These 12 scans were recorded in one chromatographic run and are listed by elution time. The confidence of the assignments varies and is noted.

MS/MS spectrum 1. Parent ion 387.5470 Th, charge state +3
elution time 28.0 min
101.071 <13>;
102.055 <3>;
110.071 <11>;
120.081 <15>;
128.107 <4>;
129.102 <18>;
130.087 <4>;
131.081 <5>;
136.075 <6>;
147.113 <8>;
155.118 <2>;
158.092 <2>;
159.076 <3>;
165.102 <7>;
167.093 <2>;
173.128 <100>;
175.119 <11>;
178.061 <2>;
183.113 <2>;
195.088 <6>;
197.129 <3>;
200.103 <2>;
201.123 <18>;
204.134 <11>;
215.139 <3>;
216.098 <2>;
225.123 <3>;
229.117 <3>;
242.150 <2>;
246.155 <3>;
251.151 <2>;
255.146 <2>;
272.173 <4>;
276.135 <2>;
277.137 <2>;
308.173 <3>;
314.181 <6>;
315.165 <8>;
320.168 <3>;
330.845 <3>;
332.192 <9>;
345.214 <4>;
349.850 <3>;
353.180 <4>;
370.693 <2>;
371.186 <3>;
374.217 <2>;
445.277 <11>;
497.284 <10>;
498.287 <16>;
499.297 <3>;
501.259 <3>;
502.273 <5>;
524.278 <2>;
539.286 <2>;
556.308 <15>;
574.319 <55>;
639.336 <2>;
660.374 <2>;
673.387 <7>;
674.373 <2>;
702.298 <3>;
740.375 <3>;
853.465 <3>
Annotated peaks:
mz,ion
175.119,y1
246.155,y2
374.217,y3
502.273,y4
639.336,y5
320.168,y5(2+)
740.375,y6
370.693,y6(2+)
853.465,y7
330.845,y8(3+)
524.278,y9(2+)
349.850,y9(3+)
308.173,b3
158.092,y1-17
101.071,Imm-Q
110.071,Imm-H
Peptide: LGHLTHQQAR
Estimated probability: 0.90
Calculated mass: 1159.6210 Da; Precursor error: -1.6 ppm; Share of listed intensity explained: 14%

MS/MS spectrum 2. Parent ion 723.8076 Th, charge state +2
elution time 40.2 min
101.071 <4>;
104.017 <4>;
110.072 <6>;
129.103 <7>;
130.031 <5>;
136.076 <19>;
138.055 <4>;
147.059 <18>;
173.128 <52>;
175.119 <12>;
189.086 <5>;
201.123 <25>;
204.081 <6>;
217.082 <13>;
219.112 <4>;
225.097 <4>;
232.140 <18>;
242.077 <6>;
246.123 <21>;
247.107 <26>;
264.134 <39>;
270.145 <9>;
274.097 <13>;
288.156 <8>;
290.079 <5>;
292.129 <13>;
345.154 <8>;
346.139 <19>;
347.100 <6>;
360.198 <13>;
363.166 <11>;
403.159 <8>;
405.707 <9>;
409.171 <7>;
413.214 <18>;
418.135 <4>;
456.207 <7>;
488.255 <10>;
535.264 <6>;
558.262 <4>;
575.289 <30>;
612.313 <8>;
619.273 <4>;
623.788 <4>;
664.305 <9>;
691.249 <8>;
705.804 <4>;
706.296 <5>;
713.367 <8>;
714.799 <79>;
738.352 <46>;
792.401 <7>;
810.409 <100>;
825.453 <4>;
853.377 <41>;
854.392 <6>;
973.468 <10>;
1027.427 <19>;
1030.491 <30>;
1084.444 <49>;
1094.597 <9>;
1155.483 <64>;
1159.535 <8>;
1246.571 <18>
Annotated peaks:
mz,ion
175.119,y1
232.140,y2
360.198,y3
488.255,y4
575.289,y5
738.352,y6
853.377,y7
1027.427,y8
1084.444,y9
1155.483,y10
292.129,b2
363.166,b3
558.262,y5-17
345.154,b3-18
346.139,b3-17
403.159,b4-17
691.249,b6-18
101.071,a1
264.134,a2
714.799,parent-18(2+)
290.079,internal C(pam)D
347.100,internal GC(pam)D
418.135,internal AGC(pam)D
136.076,Imm-Y
Peptide: QYAGC(pam)DYSQQGR
Estimated probability: 0.90
Calculated mass: 1445.5994 Da; Precursor error: +0.9 ppm; Share of listed intensity explained: 51%; Protein's organism: Mus musculus

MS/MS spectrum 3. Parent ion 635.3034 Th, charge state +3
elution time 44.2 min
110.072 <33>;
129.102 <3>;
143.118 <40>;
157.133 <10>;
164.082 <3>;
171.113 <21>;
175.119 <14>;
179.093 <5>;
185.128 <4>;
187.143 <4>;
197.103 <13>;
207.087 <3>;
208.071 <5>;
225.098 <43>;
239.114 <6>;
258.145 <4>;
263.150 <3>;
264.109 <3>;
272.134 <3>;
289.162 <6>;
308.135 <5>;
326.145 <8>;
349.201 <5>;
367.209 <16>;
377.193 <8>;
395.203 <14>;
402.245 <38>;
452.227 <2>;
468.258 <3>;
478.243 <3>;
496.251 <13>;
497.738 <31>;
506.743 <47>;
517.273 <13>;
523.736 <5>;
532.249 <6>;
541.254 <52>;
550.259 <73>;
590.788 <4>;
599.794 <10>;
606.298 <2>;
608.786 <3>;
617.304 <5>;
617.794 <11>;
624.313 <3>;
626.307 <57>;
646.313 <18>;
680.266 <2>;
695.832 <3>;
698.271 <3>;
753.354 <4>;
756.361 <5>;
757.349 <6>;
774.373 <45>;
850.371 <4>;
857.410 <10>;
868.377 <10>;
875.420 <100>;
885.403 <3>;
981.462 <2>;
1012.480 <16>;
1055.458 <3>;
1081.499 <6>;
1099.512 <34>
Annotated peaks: no ion series assigned
Peptide: unidentified

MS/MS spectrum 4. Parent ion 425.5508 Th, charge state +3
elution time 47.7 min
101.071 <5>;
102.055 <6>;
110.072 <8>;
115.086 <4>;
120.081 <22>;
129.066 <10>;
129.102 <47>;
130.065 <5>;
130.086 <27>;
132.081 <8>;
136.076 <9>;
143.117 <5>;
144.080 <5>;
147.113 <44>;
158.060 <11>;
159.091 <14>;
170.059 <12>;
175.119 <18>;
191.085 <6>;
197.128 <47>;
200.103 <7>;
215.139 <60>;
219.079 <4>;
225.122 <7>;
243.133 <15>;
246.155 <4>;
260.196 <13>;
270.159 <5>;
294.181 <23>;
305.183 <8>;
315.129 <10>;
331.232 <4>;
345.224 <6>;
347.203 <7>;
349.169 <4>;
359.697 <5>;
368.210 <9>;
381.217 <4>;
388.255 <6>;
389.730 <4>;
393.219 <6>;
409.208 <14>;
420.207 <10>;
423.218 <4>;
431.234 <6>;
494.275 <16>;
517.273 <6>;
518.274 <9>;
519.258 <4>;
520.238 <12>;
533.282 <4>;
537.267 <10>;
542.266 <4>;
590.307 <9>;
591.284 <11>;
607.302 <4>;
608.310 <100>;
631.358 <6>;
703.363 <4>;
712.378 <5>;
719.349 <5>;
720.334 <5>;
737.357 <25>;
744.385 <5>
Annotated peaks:
mz,ion
147.113,y1
305.183,y3
420.207,y4
533.282,y5
590.307,y6
744.385,y8
423.218,y9(2+)
129.102,y1-18
130.086,y1-17
520.238,b10-18(2+)
159.091,Imm-W
Peptide: WKDTAT(-h2o)GLDSAK
Estimated probability: 0.50
Close rivals: WKD(-h2o)TATGLDSAK, 0.20; WKDT(-h2o)ATGLDSAK, 0.15
Protein's organism: Mus musculus

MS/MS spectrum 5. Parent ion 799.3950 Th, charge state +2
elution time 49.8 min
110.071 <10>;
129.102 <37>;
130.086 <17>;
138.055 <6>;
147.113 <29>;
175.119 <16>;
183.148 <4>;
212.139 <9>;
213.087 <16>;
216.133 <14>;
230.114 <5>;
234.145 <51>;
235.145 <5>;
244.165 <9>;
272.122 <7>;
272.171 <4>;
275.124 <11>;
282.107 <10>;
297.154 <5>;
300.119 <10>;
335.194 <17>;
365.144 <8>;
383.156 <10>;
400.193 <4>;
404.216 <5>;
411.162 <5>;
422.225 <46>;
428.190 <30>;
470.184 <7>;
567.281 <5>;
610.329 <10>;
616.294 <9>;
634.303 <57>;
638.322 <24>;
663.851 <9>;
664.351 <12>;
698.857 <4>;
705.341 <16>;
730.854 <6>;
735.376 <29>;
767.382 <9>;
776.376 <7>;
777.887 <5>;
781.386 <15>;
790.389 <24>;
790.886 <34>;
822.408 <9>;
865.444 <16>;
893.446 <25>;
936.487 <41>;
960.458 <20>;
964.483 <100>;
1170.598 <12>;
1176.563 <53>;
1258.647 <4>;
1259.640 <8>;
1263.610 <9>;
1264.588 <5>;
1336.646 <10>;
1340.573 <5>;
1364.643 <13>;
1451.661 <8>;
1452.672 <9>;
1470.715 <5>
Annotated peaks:
mz,ion
147.113,y1
234.145,y2
335.194,y3
422.225,y4
634.303,y6
705.341,y7
776.376,y8
960.458,y10
1170.598,y12
663.851,y13(2+)
428.190,b3
638.322,b5
735.376,b6
822.408,b7
893.446,b8
964.483,b9
1176.563,b11
1364.643,b13
1451.661,b14
129.102,y1-18
130.086,y1-17
216.133,y2-18
404.216,y4-18
616.294,y6-18
411.162,b3-17
400.193,a3
610.329,a5
936.487,a9
1336.646,a13
790.389,parent-18(2+)
790.886,parent-17(2+)
213.087,internal PD
230.114,internal SAA
282.107,internal PDS-18
300.119,internal PDS
664.351,y13(2+) iso1
1452.672,b14 iso1
Peptide: (fo)-QDRPLPSAAPDSTSK
Estimated probability: 0.90
Calculated mass: 1596.7744 Da; Precursor error: +0.7 ppm; Share of listed intensity explained: 80%; Protein's organism: Mus musculus

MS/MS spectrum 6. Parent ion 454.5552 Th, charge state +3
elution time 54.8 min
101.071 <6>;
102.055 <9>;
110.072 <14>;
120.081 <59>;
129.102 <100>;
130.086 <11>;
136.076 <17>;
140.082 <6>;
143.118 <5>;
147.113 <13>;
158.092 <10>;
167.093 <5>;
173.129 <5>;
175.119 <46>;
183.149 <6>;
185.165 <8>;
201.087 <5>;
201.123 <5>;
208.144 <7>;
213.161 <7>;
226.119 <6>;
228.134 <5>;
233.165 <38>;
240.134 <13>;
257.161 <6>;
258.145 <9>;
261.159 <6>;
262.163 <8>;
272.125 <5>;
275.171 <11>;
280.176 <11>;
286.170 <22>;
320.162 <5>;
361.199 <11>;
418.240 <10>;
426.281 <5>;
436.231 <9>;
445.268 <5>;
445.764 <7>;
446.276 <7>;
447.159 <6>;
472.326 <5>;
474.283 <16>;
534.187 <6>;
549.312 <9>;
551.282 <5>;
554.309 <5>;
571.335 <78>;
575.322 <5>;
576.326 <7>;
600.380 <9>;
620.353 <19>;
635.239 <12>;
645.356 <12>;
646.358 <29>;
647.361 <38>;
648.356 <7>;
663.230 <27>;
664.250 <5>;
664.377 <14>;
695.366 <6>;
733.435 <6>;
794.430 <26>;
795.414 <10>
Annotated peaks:
mz,ion
175.119,y1
361.199,y2
474.283,y3
571.335,y4
286.170,y4(2+)
447.159,b4
534.187,b5
663.230,b6
158.092,y1-17
554.309,y4-17
635.239,a6
102.055,Imm-E
Peptide: M(ox)TD(-h2o)TSEKPLWR
Estimated probability: 0.25
Close rivals: M(ox)T(-h2o)DTSEKPLWR, 0.15; M(ox)TDT(-h2o)SEKPLWR, 0.15; M(ox)TDTS(-h2o)EKPLWR, 0.10

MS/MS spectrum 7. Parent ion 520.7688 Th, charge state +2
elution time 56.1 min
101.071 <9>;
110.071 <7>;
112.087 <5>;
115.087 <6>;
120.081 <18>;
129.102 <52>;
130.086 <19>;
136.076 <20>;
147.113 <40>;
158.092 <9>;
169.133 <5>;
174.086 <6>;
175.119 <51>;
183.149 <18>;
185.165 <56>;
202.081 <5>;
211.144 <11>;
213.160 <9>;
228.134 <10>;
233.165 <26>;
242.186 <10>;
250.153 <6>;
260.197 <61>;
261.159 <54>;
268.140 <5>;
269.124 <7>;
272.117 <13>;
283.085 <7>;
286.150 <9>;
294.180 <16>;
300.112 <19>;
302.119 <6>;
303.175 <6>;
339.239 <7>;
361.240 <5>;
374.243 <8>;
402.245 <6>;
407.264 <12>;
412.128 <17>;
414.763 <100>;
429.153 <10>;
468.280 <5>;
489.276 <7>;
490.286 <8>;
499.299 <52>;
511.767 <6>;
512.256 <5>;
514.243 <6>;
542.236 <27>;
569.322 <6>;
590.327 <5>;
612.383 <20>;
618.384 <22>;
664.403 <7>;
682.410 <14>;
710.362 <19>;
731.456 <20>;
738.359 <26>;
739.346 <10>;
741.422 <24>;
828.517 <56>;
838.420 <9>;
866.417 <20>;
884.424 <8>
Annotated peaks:
mz,ion
175.119,y1
303.175,y2
402.245,y3
499.299,y4
250.153,y4(2+)
612.383,y5
741.422,y6
300.112,b2
429.153,b3
542.236,b4
738.359,b6
866.417,b7
158.092,y1-17
286.150,y2-17
283.085,b2-17
412.128,b3-17
272.117,a2
514.243,a4
710.362,a6
838.420,a7
511.767,parent-18(2+)
512.256,parent-17(2+)
101.071,Imm-Q
112.087,Imm-R-17
Peptide: C(pyrocam)RELPVQR
Estimated probability: 0.75

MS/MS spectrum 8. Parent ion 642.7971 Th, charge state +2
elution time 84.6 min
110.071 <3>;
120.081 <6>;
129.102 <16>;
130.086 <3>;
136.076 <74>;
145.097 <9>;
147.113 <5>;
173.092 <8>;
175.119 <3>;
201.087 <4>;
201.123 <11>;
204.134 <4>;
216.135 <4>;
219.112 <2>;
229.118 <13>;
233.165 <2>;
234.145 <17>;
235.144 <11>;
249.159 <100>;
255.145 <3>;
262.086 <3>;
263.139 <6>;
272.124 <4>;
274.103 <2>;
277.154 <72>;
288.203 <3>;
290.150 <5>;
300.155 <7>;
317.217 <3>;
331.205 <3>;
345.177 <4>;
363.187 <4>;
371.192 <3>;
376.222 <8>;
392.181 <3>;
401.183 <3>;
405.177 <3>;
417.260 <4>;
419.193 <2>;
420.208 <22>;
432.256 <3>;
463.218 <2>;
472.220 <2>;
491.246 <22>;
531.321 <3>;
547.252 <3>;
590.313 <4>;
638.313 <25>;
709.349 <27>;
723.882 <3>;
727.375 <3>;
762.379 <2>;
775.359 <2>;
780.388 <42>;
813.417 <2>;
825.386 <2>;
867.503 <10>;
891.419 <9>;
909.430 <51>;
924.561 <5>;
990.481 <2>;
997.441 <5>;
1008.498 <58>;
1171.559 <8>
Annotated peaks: no ion series assigned
Peptide: no peptide assigned

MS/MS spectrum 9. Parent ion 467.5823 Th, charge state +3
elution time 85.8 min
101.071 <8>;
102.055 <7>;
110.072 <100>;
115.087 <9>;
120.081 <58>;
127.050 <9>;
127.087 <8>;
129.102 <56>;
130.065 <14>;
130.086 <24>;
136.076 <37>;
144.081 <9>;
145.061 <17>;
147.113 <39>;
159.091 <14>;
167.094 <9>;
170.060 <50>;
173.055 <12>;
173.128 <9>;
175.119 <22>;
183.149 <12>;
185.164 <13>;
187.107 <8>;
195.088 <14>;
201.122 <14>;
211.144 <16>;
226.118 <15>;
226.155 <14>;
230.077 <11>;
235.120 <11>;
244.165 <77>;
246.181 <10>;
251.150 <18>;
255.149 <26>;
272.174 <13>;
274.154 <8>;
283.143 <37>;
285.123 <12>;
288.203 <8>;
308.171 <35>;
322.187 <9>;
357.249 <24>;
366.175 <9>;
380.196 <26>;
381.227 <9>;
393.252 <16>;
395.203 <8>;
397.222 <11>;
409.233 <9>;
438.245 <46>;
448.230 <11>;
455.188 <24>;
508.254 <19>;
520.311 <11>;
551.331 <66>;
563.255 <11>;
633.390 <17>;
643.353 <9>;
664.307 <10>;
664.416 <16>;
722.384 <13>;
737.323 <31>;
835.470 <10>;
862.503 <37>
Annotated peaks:
mz,ion
147.113,y1
244.165,y2
381.227,y3
438.245,y4
551.331,y5
664.416,y6
397.222,b3
737.323,b6
129.102,y1-18
130.086,y1-17
226.155,y2-18
508.254,b4-17
272.174,a2
308.171,internal LGH
101.071,Imm-Q
110.072,Imm-H
159.091,Imm-W
Peptide: WLPQN(-nh3)DLLGHPK
Estimated probability: 0.40
Close rivals: WLPQ(-nh3)NDLLGHPK, 0.15; WIPQ(-nh3)NDLLGHPK, 0.15

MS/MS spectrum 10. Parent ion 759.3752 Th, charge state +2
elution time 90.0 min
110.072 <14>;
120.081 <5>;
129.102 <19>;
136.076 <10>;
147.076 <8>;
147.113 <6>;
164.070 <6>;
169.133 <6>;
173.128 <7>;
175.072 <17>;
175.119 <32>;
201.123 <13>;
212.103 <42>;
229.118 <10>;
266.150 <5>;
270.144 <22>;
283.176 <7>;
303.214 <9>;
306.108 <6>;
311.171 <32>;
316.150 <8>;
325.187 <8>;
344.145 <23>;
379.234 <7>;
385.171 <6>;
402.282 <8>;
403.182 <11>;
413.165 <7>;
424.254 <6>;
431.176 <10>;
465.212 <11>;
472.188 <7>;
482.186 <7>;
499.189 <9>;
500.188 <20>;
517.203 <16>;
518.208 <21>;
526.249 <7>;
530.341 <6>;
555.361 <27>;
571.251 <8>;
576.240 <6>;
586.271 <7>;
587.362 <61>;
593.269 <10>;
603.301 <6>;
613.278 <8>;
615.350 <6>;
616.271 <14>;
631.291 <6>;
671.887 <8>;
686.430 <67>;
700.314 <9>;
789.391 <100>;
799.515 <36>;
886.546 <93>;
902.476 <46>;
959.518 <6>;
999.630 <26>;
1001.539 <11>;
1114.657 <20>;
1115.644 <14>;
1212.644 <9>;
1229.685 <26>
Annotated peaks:
mz,ion
147.113,y1
465.212,y4
593.269,y5
789.391,y7
902.476,y8
1001.539,y9
1212.644,y11
306.108,b2
517.203,b4
616.271,b5
129.102,y1-18
576.240,y5-17
499.189,b4-18
164.070,a1
311.171,internal PNV
325.187,internal PVQ
424.254,internal PNVL
136.076,Imm-Y
Peptide: (fo)-YNPNVLPVQC(cam)TGK
Estimated probability: 0.90
Calculated mass: 1516.7344 Da; Precursor error: +0.9 ppm; Share of listed intensity explained: 30%; Protein's organism: Mus musculus

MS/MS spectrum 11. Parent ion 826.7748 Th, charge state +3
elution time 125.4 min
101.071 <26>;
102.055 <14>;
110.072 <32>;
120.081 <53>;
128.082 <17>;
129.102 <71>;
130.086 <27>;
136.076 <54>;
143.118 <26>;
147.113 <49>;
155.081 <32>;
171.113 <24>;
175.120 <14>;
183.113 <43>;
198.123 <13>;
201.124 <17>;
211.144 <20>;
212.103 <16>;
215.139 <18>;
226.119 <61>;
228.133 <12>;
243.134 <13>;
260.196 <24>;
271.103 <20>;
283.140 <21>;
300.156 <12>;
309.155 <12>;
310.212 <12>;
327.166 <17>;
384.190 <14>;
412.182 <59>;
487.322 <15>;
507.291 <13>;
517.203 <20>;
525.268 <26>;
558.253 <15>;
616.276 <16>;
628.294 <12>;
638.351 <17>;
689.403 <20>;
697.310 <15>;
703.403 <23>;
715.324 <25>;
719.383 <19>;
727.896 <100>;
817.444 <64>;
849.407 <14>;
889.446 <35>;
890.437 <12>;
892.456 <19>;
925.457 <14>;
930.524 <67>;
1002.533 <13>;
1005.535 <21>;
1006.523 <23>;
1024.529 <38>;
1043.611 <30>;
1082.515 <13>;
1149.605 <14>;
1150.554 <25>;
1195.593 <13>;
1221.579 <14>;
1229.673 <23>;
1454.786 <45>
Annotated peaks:
mz,ion
147.113,y1
260.196,y2
487.322,y4
703.403,y6
817.444,y7
930.524,y8
1043.611,y9
1229.673,y11
1454.786,y14
727.896,y14(2+)
171.113,b2
300.156,b3
628.294,b7
715.324,b8
925.457,b10
1024.529,b11
129.102,y1-18
130.086,y1-17
719.383,y14-17(2+)
697.310,b8-18
1006.523,b11-18
143.118,a2
155.081,internal PG
211.144,internal PL
215.139,internal IE-28
226.119,internal PGA
228.133,internal IN
243.134,internal IE
283.140,internal PGAG
310.212,internal PLV
412.182,internal PGAGE
525.268,internal PGAGEI
102.055,Imm-E
Peptide: GIEGAQ(deam)ASPLVPGAGEIINTDNIIK
Estimated probability: 0.95
Calculated mass: 2477.3013 Da; Precursor error: +0.5 ppm; Share of listed intensity explained: 62%; Protein's organism: Mus musculus

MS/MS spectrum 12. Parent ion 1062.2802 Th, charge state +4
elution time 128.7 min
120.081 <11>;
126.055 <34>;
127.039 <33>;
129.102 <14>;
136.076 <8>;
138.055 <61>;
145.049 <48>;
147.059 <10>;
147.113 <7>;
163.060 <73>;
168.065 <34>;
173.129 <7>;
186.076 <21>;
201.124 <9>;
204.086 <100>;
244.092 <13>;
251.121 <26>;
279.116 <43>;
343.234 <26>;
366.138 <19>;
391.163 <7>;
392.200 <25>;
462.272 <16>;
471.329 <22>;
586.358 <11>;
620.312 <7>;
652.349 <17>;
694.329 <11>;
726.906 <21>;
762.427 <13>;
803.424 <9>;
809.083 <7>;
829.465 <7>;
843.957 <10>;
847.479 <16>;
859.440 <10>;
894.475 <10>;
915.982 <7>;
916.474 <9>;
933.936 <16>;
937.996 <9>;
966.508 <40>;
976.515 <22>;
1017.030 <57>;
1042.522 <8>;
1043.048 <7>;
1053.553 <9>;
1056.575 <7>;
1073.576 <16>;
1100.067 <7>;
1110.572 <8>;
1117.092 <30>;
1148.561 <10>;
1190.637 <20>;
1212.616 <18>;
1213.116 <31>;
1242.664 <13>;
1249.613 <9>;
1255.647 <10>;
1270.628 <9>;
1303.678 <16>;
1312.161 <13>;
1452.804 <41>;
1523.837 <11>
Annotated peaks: no ion series assigned
Peptide: no peptide assigned

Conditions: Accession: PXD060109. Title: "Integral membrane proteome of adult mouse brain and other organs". Sample organism: Mus musculus. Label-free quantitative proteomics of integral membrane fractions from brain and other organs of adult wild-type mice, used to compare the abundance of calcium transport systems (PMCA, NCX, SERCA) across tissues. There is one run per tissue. Recorded for this sample: genotype: wild type; material: intestine; extract: integral membrane fraction (carbonate-extracted); time: adult. Digestion of the proteins employed trypsin.